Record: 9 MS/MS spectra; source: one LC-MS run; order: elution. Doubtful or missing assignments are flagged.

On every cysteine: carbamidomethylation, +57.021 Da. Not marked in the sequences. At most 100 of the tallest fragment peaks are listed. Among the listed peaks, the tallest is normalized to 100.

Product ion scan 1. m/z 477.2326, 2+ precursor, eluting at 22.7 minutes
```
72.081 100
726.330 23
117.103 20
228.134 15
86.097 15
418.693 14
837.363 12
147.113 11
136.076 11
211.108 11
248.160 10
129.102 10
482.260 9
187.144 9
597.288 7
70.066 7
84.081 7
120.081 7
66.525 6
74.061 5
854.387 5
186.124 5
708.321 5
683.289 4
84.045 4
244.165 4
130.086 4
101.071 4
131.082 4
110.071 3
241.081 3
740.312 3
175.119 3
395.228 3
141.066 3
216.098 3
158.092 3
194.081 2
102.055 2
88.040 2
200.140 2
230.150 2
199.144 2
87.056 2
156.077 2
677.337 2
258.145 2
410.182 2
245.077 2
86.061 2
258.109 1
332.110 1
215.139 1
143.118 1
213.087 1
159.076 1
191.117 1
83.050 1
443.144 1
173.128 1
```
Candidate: VQEDSFTK
ID confidence: firm
Peak labels: 147.113 -> y1; 248.160 -> y2; 395.228 -> y3; 482.260 -> y4; 597.288 -> y5; 726.330 -> y6; 854.387 -> y7; 228.134 -> b2; 129.102 -> y1-H2O; 130.086 -> y1-NH3; 230.150 -> y2-H2O; 708.321 -> y6-H2O; 837.363 -> y7-NH3; 418.693 -> y7-H2O 2+; 211.108 -> b2-NH3; 200.140 -> a2; 245.077 -> int(ED); 258.109 -> int(QE); 332.110 -> int(EDS); 72.081 -> immonium V; 74.061 -> immonium T; 84.045 -> immonium E-H2O; 84.081 -> immonium K-NH3; 88.040 -> immonium D; 101.071 -> immonium Q; 102.055 -> immonium E; 120.081 -> immonium F

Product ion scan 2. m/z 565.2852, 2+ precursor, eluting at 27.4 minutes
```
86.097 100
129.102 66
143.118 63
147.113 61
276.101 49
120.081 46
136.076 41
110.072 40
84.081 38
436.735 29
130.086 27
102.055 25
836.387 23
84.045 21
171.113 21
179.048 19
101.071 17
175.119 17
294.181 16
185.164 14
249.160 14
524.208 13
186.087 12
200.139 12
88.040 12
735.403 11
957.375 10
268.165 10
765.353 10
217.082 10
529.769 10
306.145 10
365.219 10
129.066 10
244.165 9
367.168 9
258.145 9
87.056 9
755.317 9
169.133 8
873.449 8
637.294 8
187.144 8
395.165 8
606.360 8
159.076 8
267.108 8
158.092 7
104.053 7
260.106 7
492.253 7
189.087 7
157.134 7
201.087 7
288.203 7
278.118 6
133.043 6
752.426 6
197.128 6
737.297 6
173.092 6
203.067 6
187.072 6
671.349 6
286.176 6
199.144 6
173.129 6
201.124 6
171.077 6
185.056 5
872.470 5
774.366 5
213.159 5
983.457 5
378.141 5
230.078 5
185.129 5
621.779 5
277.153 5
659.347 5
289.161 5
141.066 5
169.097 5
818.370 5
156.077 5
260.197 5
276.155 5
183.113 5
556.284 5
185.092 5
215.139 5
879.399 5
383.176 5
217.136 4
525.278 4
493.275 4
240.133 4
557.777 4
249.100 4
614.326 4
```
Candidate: AGEHEIQAFK
ID confidence: firm
Peak labels: 147.113 -> y1; 294.181 -> y2; 365.219 -> y3; 493.275 -> y4; 606.360 -> y5; 735.403 -> y6; 872.470 -> y7; 436.735 -> y7 2+; 529.769 -> y9 2+; 129.066 -> b2; 395.165 -> b4; 524.208 -> b5; 637.294 -> b6; 765.353 -> b7; 383.176 -> b7 2+; 836.387 -> b8; 983.457 -> b9; 129.102 -> y1-H2O; 130.086 -> y1-NH3; 277.153 -> y2-NH3; 492.253 -> y8-H2O 2+; 101.071 -> a2; 556.284 -> precursor-H2O 2+; 84.045 -> immonium E-H2O; 84.081 -> immonium K-NH3; 86.097 -> immonium L/I; 102.055 -> immonium E; 110.072 -> immonium H; 120.081 -> immonium F

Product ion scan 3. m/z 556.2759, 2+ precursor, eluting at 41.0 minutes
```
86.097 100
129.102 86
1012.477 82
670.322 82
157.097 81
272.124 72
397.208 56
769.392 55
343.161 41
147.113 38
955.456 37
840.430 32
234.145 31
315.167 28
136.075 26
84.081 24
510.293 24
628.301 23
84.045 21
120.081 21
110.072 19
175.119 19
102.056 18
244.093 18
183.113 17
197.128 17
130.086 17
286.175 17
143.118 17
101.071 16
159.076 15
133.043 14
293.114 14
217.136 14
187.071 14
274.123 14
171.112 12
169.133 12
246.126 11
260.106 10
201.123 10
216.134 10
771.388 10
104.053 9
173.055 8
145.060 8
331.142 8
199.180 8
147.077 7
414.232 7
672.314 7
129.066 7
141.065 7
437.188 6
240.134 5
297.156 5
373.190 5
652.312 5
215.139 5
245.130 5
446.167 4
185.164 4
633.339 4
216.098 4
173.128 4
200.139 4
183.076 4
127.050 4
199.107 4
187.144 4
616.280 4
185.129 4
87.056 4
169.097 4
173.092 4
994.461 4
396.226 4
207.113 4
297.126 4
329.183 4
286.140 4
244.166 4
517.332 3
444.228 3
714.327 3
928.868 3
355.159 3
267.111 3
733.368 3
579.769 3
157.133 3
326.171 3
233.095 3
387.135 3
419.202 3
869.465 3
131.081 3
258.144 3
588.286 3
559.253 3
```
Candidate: VGDAVCIYSK
ID confidence: firm
Peak labels: 147.113 -> y1; 234.145 -> y2; 397.208 -> y3; 510.293 -> y4; 670.322 -> y5; 769.392 -> y6; 840.430 -> y7; 955.456 -> y8; 1012.477 -> y9; 157.097 -> b2; 272.124 -> b3; 343.161 -> b4; 130.086 -> y1-NH3; 216.134 -> y2-H2O; 652.312 -> y5-H2O; 994.461 -> y9-H2O; 129.102 -> a2; 315.167 -> a4; 143.118 -> int(AV-CO); 145.060 -> int(GD-CO); 159.076 -> int(DA-CO); 171.112 -> int(AV); 173.055 -> int(GD); 187.071 -> int(DA); 244.093 -> int(GDA); 246.126 -> int(CI-CO); 260.106 -> int(VC); 274.123 -> int(CI); 286.140 -> int(DAV); 331.142 -> int(AVC); 373.190 -> int(VCI); 437.188 -> int(CIY); 444.228 -> int(AVCI); 84.081 -> immonium K-NH3; 86.097 -> immonium L/I; 133.043 -> immonium C(cam); 136.075 -> immonium Y

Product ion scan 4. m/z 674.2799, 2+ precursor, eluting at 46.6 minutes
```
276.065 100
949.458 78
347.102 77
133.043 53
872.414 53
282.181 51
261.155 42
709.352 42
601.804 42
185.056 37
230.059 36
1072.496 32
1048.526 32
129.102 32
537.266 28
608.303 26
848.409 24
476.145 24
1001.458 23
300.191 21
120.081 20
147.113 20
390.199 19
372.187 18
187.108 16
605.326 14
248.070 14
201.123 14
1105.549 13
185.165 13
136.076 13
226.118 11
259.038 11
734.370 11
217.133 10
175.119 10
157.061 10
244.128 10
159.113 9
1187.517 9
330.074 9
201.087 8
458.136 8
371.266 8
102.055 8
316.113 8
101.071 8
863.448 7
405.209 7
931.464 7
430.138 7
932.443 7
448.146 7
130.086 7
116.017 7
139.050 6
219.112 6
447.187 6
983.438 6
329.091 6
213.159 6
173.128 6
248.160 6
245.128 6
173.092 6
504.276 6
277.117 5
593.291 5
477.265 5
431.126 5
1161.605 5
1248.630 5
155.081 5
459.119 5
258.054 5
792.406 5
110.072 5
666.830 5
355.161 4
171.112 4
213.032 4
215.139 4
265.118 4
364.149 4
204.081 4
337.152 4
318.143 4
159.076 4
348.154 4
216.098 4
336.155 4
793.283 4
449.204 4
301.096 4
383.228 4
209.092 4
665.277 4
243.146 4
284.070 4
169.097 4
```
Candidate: CDAEYTAFENK
ID confidence: firm
Peak labels: 147.113 -> y1; 261.155 -> y2; 390.199 -> y3; 537.266 -> y4; 608.303 -> y5; 709.352 -> y6; 872.414 -> y7; 1001.458 -> y8; 1072.496 -> y9; 1187.517 -> y10; 276.065 -> b2; 347.102 -> b3; 476.145 -> b4; 129.102 -> y1-H2O; 130.086 -> y1-NH3; 243.146 -> y2-H2O; 244.128 -> y2-NH3; 372.187 -> y3-H2O; 983.438 -> y8-H2O; 258.054 -> b2-H2O; 329.091 -> b3-H2O; 458.136 -> b4-H2O; 793.283 -> b7-H2O; 133.043 -> a1; 248.070 -> a2; 448.146 -> a4; 665.277 -> precursor-H2O 2+; 155.081 -> int(TA-H2O); 173.092 -> int(TA); 201.087 -> int(AE); 219.112 -> int(AF); 265.118 -> int(YT); 277.117 -> int(FE); 316.113 -> int(DAE); 318.143 -> int(YTA-H2O); 336.155 -> int(YTA); 348.154 -> int(AFE); 364.149 -> int(AEY); 449.204 -> int(TAFE); 102.055 -> immonium E; 120.081 -> immonium F; 136.076 -> immonium Y

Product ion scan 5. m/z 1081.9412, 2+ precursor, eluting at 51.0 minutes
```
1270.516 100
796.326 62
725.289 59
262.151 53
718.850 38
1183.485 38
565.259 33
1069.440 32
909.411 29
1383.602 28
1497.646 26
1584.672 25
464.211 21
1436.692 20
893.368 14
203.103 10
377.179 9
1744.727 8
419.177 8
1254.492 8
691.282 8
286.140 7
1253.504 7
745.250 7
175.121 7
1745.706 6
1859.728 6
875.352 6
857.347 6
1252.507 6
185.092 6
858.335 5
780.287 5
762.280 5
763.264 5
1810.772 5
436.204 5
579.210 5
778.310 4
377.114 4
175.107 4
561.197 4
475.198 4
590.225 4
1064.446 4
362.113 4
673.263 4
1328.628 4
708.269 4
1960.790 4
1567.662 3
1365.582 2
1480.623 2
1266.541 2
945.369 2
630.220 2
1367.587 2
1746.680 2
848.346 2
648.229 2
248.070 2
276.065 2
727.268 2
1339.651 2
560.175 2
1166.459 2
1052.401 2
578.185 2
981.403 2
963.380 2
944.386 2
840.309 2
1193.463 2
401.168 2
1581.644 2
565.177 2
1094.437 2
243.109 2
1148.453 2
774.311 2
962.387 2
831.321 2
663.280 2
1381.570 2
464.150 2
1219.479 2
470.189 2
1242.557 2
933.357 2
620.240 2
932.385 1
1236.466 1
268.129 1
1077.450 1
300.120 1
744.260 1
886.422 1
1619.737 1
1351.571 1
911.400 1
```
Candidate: TTTDCSNLSNCLACTSDSR
ID confidence: firm
Peak labels: 175.121 -> y1; 262.151 -> y2; 377.179 -> y3; 464.211 -> y4; 565.259 -> y5; 725.289 -> y6; 796.326 -> y7; 909.411 -> y8; 1069.440 -> y9; 1183.485 -> y10; 1270.516 -> y11; 1383.602 -> y12; 1497.646 -> y13; 1584.672 -> y14; 1859.728 -> y16; 1960.790 -> y17; 203.103 -> b2; 419.177 -> b4; 579.210 -> b5; 780.287 -> b7; 893.368 -> b8; 1094.437 -> b10; 708.269 -> y6-NH3; 778.310 -> y7-H2O; 1166.459 -> y10-NH3; 1252.507 -> y11-H2O; 1365.582 -> y12-H2O; 1480.623 -> y13-NH3; 1567.662 -> y14-NH3; 185.092 -> b2-H2O; 286.140 -> b3-H2O; 401.168 -> b4-H2O; 561.197 -> b5-H2O; 648.229 -> b6-H2O; 762.280 -> b7-H2O; 763.264 -> b7-NH3; 875.352 -> b8-H2O; 962.387 -> b9-H2O; 963.380 -> b9-NH3; 1236.466 -> b11-H2O; 175.107 -> a2; 248.070 -> int(CS); 276.065 -> int(DC); 362.113 -> int(CSN); 377.114 -> int(TDC); 475.198 -> int(CSNL); 1253.504 -> y11-H2O M+1

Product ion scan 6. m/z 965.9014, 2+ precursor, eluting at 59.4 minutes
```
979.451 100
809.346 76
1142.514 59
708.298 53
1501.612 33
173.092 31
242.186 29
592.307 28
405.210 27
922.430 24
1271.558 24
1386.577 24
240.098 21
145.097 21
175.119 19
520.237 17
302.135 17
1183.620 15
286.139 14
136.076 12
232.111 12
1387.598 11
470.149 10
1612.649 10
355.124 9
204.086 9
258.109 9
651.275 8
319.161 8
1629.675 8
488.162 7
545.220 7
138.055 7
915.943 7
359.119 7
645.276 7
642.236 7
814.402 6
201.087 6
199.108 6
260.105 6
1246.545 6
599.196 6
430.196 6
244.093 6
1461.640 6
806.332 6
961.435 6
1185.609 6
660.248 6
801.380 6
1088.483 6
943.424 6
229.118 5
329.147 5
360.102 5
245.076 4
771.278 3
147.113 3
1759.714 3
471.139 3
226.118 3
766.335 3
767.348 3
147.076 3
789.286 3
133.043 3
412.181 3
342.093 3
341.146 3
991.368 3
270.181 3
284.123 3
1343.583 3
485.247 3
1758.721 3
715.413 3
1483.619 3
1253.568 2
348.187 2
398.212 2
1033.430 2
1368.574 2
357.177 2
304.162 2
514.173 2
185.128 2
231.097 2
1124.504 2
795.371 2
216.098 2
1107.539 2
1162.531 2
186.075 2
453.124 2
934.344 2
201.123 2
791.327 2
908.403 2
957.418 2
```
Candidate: TAEQDDEYGLTGMDTER
ID confidence: firm
Peak labels: 175.119 -> y1; 304.162 -> y2; 405.210 -> y3; 520.237 -> y4; 651.275 -> y5; 708.298 -> y6; 809.346 -> y7; 922.430 -> y8; 979.451 -> y9; 1142.514 -> y10; 1271.558 -> y11; 1386.577 -> y12; 1501.612 -> y13; 1629.675 -> y14; 1758.721 -> y15; 173.092 -> b2; 302.135 -> b3; 430.196 -> b4; 545.220 -> b5; 660.248 -> b6; 789.286 -> b7; 961.435 -> y9-H2O; 1124.504 -> y10-H2O; 1368.574 -> y12-H2O; 1612.649 -> y14-NH3; 806.332 -> y14-H2O 2+; 284.123 -> b3-H2O; 412.181 -> b4-H2O; 642.236 -> b6-H2O; 771.278 -> b7-H2O; 934.344 -> b8-H2O; 991.368 -> b9-H2O; 145.097 -> a2; 201.087 -> int(AE); 216.098 -> int(QD-CO); 231.097 -> int(TE); 240.098 -> int(EQ-H2O); 244.093 -> int(QD); 245.076 -> int(DE); 258.109 -> int(EQ); 329.147 -> int(AEQ); 342.093 -> int(DDE-H2O); 359.119 -> int(QDD); 360.102 -> int(DDE); 488.162 -> int(EQDD); 136.076 -> immonium Y; 1759.714 -> y15 M+1

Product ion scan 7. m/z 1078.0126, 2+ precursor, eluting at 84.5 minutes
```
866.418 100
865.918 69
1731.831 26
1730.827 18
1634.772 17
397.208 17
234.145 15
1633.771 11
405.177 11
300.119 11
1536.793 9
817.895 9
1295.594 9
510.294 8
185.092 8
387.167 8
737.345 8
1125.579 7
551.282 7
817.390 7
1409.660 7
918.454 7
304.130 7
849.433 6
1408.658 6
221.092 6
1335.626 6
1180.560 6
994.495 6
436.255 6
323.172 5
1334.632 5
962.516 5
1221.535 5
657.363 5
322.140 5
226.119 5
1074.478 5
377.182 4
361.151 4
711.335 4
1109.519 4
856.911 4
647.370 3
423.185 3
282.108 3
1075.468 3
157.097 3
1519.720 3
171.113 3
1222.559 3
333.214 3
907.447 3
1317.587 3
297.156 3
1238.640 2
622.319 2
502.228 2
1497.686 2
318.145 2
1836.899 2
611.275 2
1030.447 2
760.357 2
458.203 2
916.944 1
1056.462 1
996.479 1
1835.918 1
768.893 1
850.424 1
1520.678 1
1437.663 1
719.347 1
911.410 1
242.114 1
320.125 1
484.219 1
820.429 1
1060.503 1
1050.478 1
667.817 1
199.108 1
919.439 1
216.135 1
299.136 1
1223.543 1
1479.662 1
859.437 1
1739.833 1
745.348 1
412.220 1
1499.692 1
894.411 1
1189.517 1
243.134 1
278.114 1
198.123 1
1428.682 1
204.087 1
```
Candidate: DGFPSDPSNIYLSDGASVSVK
ID confidence: fair
Next best: DGFPSDPSNIYLSDGASVVSK (speculative)
Peak labels for the leading candidate: 333.214 -> y3; 647.370 -> y7; 849.433 -> y9; 962.516 -> y10; 1125.579 -> y11; 1536.793 -> y15; 768.893 -> y15 2+; 1835.918 -> y18; 918.454 -> y18 2+; 320.125 -> b3; 1030.447 -> b10; 817.895 -> y16-NH3 2+

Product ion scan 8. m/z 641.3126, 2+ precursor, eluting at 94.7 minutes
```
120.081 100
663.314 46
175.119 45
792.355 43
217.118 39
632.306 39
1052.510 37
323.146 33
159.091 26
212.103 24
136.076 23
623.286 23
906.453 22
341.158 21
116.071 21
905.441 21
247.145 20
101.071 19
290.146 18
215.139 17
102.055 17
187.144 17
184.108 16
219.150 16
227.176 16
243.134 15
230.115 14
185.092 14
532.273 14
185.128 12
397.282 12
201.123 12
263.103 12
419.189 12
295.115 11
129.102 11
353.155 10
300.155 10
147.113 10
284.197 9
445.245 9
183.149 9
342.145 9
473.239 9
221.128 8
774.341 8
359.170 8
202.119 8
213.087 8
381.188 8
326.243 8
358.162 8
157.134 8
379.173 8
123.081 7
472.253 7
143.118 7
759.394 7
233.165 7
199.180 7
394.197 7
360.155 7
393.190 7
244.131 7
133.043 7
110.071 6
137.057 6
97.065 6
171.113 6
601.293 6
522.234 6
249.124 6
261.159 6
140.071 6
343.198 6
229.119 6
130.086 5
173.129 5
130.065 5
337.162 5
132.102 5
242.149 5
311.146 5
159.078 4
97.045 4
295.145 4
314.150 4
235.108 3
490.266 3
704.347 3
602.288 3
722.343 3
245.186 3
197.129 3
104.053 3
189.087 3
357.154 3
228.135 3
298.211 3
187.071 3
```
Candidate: QTFLEMIEDR
ID confidence: firm
Peak labels: 175.119 -> y1; 290.146 -> y2; 419.189 -> y3; 532.273 -> y4; 663.314 -> y5; 792.355 -> y6; 905.441 -> y7; 1052.510 -> y8; 230.115 -> b2; 490.266 -> b4; 774.341 -> y6-H2O; 212.103 -> b2-H2O; 213.087 -> b2-NH3; 359.170 -> b3-H2O; 360.155 -> b3-NH3; 472.253 -> b4-H2O; 473.239 -> b4-NH3; 601.293 -> b5-H2O; 602.288 -> b5-NH3; 101.071 -> a1; 202.119 -> a2; 632.306 -> precursor-H2O 2+; 215.139 -> int(LE-CO); 221.128 -> int(TF-CO); 233.165 -> int(FL-CO); 243.134 -> int(LE); 249.124 -> int(TF); 261.159 -> int(FL); 358.162 -> int(IED); 102.055 -> immonium E; 104.053 -> immonium M; 120.081 -> immonium F

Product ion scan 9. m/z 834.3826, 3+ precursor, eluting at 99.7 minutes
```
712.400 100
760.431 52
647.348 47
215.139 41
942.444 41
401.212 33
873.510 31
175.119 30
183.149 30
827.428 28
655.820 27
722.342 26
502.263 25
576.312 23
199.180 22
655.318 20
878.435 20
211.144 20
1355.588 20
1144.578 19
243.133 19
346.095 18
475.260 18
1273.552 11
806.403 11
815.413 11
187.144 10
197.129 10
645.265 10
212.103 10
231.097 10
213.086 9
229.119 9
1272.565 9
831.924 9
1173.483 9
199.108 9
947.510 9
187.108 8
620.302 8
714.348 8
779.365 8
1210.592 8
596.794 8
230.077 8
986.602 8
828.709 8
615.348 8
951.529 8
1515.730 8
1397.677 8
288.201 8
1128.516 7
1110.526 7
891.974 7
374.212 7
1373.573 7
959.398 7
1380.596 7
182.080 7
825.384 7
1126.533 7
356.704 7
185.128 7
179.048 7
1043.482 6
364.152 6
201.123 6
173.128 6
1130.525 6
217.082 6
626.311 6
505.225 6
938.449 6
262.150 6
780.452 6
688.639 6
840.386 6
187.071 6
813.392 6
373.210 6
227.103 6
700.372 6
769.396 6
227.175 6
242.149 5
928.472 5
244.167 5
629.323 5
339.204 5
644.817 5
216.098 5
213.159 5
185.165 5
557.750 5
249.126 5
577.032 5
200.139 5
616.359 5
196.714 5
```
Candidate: LEDDWYHVDVTWDDPLTPER
ID confidence: firm
Peak labels: 175.119 -> y1; 401.212 -> y3; 502.263 -> y4; 615.348 -> y5; 712.400 -> y6; 356.704 -> y6 2+; 827.428 -> y7; 942.444 -> y8; 1128.516 -> y9; 722.342 -> y12 2+; 243.133 -> b2; 959.398 -> b7; 1173.483 -> b9; 1272.565 -> b10; 1110.526 -> y9-H2O; 655.820 -> y11-H2O 2+; 1355.588 -> b11-H2O; 215.139 -> a2; 828.709 -> precursor-NH3 3+

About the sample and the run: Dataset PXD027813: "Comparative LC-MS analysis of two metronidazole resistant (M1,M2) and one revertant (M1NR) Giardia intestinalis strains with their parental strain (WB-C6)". Source organism: Giardia lamblia ATCC 50803. Trophozoites grown to 80% confluence in TYI-S-33, PBS-washed pellets lysed in octyl glucopyranoside/6 M urea, reduced, alkylated, on-filter trypsin digest; label-free 150 min C18 reversed-phase gradient on Q Exactive Plus Orbitrap. The sample: material: trophozoite cells; medium: TYI-S-33; strain: WB-C6; genotype: parental, metronidazole sensitive. Proteolytic enzyme: trypsin. Acquired on Q Exactive Plus with HCD.